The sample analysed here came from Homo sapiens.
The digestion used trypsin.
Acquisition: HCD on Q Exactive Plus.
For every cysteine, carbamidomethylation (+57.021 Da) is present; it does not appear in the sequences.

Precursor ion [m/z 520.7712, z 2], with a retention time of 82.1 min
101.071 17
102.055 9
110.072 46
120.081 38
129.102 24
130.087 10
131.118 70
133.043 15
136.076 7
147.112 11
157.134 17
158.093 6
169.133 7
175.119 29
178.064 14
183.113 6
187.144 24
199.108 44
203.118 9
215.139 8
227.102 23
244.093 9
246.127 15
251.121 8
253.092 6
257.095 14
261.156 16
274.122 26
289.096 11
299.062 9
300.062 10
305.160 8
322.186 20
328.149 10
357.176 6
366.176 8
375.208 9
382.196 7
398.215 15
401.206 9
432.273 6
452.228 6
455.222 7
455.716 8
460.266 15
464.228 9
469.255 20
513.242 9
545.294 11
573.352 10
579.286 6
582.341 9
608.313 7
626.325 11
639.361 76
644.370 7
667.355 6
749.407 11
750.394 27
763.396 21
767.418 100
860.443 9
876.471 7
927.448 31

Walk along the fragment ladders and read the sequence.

Precursor m/z 520.7712 at 2+ works out to 1039.528 Da neutral mass.

y-ion ladder, read starting at the C-terminus, from H2O plus a proton (19.018):
y1 175.119: +156.101 = R
y2 322.186: +147.067 = F
y3 469.255: +147.069 = F
y4 582.341: +113.086 = L/I
y5 639.361: +57.020 = G
y6 767.418: +128.057 = Q
y7 927.448: +160.030 = C(+57.02)
From the last y ion to the whole peptide (MH+): 113.09 = L/I

The peptide comes out as LCQGLFFR, calculated mass 1039.527 Da. The ladders do not distinguish L from I.

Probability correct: 99%
Marked peaks:
175.119  y(1)
322.186  y(2)
469.255  y(3)
582.341  y(4)
639.361  y(5)
767.418  y(6)
927.448  y(7)
464.228  y(7)²⁺
274.122  b(2)
158.093  y(1)-NH3
305.160  y(2)-NH3
452.228  y(3)-NH3
750.394  y(6)-NH3
455.716  y(7)-NH3²⁺
246.127  a(2)
101.071  Q immonium
120.081  F immonium
133.043  C(cam) immonium